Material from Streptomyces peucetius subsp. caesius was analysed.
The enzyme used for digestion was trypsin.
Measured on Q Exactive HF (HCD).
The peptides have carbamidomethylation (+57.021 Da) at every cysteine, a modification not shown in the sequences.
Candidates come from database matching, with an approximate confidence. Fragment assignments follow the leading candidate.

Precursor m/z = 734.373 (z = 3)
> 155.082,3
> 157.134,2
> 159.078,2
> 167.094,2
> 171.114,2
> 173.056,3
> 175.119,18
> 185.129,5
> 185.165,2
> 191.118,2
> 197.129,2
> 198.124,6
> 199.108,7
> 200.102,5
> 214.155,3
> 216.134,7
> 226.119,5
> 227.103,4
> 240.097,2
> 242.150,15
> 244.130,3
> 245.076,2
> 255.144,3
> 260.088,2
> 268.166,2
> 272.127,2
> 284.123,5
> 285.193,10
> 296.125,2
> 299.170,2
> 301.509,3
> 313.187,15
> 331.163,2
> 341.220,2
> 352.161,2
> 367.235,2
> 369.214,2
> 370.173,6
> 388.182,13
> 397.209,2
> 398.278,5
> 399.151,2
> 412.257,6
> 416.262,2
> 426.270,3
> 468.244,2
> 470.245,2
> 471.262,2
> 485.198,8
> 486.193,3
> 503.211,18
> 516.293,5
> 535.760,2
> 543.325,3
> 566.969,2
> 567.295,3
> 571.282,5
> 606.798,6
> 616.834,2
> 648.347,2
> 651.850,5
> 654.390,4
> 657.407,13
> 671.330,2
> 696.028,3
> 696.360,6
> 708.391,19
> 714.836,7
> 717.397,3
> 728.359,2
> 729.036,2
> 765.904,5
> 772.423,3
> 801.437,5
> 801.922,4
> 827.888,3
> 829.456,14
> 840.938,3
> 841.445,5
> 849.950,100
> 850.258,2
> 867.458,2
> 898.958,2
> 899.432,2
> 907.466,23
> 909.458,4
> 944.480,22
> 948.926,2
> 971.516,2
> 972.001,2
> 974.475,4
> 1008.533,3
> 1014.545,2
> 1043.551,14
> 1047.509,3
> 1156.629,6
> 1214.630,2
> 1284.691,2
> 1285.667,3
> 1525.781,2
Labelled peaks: 175.119 [y1 +R]; 543.325 [y5]; 516.293 [y9 2+]; 651.850 [y12 2+ +AAE]; 708.391 [y13 2+ +L]; 765.904 [y14 2+ +D]; 801.437 [y15 2+ +A]; 849.950 [y16 2+ +P]; 907.466 [y17 2+ +D]; 971.516 [y18 2+ +K]; 1043.551 [y20 2+ +GS]; 696.028 [y20 3+]; 173.056 [b2 +DG]; 260.088 [b3 +S]; 388.182 [b4 +K]; 503.211 [b5 +D]; 1014.545 [y9-NH3]; 1214.630 [y11-NH3]; 1284.691 [y12-H2O]; 1285.667 [y12-NH3]; 840.938 [y16-H2O 2+]; 841.445 [y16-NH3 2+]; 898.958 [y17-NH3 2+]; 370.173 [b4-H2O]; 485.198 [b5-H2O]; 728.359 [p-H2O 3+]; 157.134 [int(LA-CO)]; 159.078 [int(SA)]; 185.129 [int(LA)]; 198.124 [int(QP-CO)]; 216.134 [int(SK)]; 226.119 [int(QP)]; 244.130 [int(KD)]; 272.127 [int(AAE)]; 284.123 [int(DPA)]; 331.163 [int(SKD)]; 369.214 [int(PSAI)]; 397.209 [int(PADL)]; 399.151 [int(DPAD)]; 468.244 [int(PADLA)]; 696.360 [y20 3+ 13C]
Suggested sequence: DGSKDPADLAAEFGRQPSAIR
Confidence: confident, 99%
Alternative assignments: none
Modified residues: none | Theoretical neutral mass: 2200.0873 Da | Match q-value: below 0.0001 | Protein match: Uncharacterized protein (OGH68_18175, A0ABY6I883)